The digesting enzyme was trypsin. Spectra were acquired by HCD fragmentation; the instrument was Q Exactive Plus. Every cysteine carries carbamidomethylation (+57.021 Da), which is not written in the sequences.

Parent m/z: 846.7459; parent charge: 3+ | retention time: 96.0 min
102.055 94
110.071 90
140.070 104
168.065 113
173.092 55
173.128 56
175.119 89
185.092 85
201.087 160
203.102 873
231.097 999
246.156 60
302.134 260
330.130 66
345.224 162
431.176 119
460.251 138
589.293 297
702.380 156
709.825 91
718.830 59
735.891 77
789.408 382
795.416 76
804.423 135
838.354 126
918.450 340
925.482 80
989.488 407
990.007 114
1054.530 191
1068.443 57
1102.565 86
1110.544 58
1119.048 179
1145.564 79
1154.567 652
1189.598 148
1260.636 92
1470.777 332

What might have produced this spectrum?
TEAEEELEHPLASLAESIEDVAR (confidence 99%)

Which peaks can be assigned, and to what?
102.055	E immonium
110.071	H immonium
173.092	internal EA-CO
175.119	y1+
201.087	internal EA
203.102	a2+
231.097	b2+
246.156	y2+
302.134	b3+
330.130	internal EAE
345.224	y3+
431.176	b4+
460.251	y4+
589.293	y5+
702.380	y6+
709.825	b13-H2O++
718.830	b13++
735.891	y14++
789.408	y7+
795.416	y15-H2O++
804.423	y15++
918.450	y8+
925.482	y17++
989.488	y9+
990.007	y18++
1054.530	y19++
1068.443	b9+
1102.565	y10+
1110.544	y20-NH3++
1119.048	y20++
1145.564	y21-H2O++
1154.567	y21++
1189.598	y11+
1260.636	y12+
1470.777	y14+

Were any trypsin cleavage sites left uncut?
The peptide contains none.

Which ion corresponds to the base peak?
m/z 231.097 represents b2+, namely the first 2 residues (TE), charge 1+.

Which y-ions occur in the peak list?
y1, y2, y3, y4, y5, y6, y7, y8, y9, y10, y11, y12, y14, y15, y17, y18, y19, y20 and y21.